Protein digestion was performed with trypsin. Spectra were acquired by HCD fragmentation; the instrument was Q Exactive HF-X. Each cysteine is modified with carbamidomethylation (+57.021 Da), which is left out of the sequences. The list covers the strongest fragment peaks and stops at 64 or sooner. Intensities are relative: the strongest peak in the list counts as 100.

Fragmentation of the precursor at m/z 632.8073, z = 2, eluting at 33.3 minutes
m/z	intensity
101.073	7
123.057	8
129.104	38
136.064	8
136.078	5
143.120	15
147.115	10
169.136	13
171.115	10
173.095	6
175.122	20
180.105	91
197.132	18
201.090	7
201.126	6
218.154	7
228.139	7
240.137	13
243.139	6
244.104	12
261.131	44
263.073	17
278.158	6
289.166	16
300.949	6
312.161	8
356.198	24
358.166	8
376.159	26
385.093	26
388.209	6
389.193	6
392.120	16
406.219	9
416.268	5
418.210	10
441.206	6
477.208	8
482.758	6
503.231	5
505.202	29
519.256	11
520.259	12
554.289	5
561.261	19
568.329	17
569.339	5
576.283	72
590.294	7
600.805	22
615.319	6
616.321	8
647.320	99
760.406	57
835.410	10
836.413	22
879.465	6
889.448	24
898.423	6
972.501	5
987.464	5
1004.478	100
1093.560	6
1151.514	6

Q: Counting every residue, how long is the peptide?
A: A total of 11 residues.

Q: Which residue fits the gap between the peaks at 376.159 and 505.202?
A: The observed gap, 129.043, agrees with the residue mass of glutamate (E), 129.043.

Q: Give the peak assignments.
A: 175.122 [y1 +R] | 289.166 [y2 +N] | 418.210 [y3 +E] | 519.256 [y4 +T] | 576.283 [y5 +G] | 647.320 [y6 +A] | 760.406 [y7 +L] | 889.448 [y8 +E] | 1004.478 [y9 +D] | 1151.514 [y10 +M(+15.99)] | 261.131 [b2 +LM(+15.99)] | 376.159 [b3 +D] | 505.202 [b4 +E] | 197.132 [b2-CH4SO] | 312.161 [b3-CH4SO] | 441.206 [b4-CH4SO] | 554.289 [b5-CH4SO] | 477.208 [a4] | 600.805 [precursor-CH4SO²⁺] | 243.139 [internal EL] | 263.073 [internal M(+15.99)D] | 358.166 [internal DEL] | 392.120 [internal M(+15.99)DE]

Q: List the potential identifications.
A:
#1 LM(+15.99)DELAGTENR: 99%

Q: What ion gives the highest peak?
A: Peak at m/z 1004.478, assigned y9: the last 9 residues (DELAGTENR), charge 1+.

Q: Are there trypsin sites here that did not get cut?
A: None present.